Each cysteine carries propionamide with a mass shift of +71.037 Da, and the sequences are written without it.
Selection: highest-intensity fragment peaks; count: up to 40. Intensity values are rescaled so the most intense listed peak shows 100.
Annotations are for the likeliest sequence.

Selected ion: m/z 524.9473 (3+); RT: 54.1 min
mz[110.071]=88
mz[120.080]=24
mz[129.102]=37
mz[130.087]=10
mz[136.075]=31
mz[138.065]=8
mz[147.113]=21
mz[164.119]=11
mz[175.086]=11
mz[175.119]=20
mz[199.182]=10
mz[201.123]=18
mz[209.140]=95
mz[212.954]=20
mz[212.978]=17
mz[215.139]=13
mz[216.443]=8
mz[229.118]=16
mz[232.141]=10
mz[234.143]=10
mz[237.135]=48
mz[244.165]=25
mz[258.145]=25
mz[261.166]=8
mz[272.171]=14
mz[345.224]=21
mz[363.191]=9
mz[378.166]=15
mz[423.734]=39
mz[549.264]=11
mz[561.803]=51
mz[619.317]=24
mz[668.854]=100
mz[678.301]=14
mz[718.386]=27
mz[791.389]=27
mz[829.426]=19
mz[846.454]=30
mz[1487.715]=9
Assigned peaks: 110.071 = Imm-H; 136.075 = Imm-Y; 175.119 = y(1); 209.140 = a(2); 237.135 = b(2); 272.171 = y(2); 378.166 = internal-VDY; 423.734 = y(7)^2; 561.803 = y(9)^2; 619.317 = y(10)^2; 668.854 = y(11)^2; 718.386 = y(12)^2; 829.426 = y(7)-17; 846.454 = y(7)
Rank 1: HVVDYLPSYARPR
Match confidence: 99%
PTMs: none; Precursor error: -0.5 ppm; Intensity explained: 60%; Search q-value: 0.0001; Source protein: long-chain-fatty-acid--CoA ligase (SLC27A2, F1MQP2); Taxon: Bos taurus; Observed mass: 1571.820 Da; Order not fixed by the main ion series: Y5-L6, P7-R11

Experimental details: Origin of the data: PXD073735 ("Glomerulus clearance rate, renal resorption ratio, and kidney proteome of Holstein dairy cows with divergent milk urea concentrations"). The sample was prepared from Bos taurus. Sample details: strain: German Holstein; material: kidney cortex and medulla; medium: total mixed ration, 15% crude protein. The peptides result from digestion with trypsin. Run on Q Exactive HF.